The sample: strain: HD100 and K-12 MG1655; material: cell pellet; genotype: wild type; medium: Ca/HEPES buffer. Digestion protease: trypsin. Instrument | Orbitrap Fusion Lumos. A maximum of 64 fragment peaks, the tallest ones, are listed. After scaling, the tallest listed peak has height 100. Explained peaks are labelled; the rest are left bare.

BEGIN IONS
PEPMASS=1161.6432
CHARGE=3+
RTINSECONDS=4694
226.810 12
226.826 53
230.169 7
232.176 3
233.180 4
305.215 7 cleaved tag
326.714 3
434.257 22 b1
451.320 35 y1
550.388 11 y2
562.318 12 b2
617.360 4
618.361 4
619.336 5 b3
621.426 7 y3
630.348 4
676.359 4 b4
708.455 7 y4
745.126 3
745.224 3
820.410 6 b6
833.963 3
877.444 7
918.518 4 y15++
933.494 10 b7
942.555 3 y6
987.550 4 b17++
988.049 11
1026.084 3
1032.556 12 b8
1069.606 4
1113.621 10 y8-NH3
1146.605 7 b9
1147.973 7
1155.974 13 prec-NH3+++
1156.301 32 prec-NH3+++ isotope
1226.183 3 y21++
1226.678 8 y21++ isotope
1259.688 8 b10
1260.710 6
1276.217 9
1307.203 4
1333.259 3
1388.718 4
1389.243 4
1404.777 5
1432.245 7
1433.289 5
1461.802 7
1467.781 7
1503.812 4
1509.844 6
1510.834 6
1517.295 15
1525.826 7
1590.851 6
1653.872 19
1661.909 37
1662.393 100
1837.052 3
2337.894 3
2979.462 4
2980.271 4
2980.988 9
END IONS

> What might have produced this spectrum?
[TMTpro]-EQGGGSIVNISSTLGLRPQGPTSAYSAVK[TMTpro] (99%)

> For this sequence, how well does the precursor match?
Calculated m/z 1161.6415 implies an error of +1.5 ppm.

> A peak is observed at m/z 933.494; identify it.
What appears at m/z 933.494 is b7, namely the first 7 residues (EQGGGSI), charge 1+.